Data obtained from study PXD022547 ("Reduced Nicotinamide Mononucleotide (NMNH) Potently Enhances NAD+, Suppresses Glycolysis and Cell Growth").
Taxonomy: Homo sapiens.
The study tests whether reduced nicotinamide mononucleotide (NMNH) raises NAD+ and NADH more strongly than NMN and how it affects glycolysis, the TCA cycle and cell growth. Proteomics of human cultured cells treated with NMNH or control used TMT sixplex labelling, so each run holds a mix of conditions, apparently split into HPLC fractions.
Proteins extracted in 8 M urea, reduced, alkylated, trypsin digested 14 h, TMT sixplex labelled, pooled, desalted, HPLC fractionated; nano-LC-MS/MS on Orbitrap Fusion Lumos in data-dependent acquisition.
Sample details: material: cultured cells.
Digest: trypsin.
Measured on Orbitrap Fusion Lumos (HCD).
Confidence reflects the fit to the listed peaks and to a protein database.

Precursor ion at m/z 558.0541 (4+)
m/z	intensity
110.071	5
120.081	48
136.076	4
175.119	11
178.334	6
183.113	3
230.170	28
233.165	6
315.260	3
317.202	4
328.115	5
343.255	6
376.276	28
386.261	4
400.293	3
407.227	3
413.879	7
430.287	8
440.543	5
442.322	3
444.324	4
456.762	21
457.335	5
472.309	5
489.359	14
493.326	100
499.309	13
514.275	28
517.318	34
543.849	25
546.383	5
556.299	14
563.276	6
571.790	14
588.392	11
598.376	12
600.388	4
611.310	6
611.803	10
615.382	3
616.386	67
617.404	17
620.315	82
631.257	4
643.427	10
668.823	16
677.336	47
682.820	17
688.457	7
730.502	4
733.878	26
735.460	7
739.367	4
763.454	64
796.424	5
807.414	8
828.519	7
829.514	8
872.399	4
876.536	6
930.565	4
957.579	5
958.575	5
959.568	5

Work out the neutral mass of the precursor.
2228.187 Da, from (m/z − 1.00728) × 4.

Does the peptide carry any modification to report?
Yes. What should be reported: a TMT 6/10/11-plex tag on the N-terminus.

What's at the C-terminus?
Arginine [R].

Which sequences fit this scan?
[+229.1629]-SISVFINPDDVTRPHFR
Match confidence: confident

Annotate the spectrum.
175.119	y1
556.299	y4
407.227	y6^2+
456.762	y7^2+
514.275	y8^2+
571.790	y9^2+
620.315	y10^2+
413.879	y10^3+
677.336	y11^2+
733.878	y12^2+
807.414	y13^2+
317.202	b1
430.287	b2
517.318	b3
616.386	b4
763.454	b5
876.536	b6
796.424	y6-NH3
563.276	y9-NH3^2+
611.310	y10-H2O^2+
611.803	y10-NH3^2+
668.823	y11-NH3^2+
499.309	b3-H2O
598.376	b4-H2O
588.392	a4
735.460	a5
328.115	int(PDD)
110.071	H immonium
120.081	F immonium
230.170	tag ion

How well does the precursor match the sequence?
We calculate m/z 558.0549, so the error is -1.4 ppm.